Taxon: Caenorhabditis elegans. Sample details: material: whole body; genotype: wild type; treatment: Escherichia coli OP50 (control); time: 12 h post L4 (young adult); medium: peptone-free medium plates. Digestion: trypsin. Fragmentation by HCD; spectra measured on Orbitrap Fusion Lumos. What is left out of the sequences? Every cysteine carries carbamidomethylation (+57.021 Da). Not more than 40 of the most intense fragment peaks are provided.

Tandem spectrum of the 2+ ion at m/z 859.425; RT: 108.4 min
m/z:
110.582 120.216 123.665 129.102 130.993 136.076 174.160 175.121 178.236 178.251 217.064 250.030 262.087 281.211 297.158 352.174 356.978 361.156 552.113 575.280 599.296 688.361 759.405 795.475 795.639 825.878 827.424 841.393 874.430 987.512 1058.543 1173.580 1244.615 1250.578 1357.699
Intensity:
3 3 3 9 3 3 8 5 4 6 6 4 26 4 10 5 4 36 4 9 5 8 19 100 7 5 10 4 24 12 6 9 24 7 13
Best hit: M(ox)NVLADALN(deam)AINNAEK
Estimated confidence: 99%
Modifications: oxidation on M1 and deamidation on N9; Chemical formula: C71H120N20O27S; Monoisotopic mass: 1716.8353 Da; Bonds covered: 10 of 15; Neutral mass: 1716.835 Da; Order not shown by the fragments: M1-N2, N12-K16
Assignments:
y(5)	575.280
y(6)	688.361
y(7)	759.405
y(8)	874.430
y(9)	987.512
y(10)	1058.543
y(11)	1173.580
y(12)	1244.615
y(13)	1357.699
b(2)	262.087
b(3)	361.156
y(1)-H2O	129.102
b(3)-CH4SO	297.158
parent-CH4SO++	827.424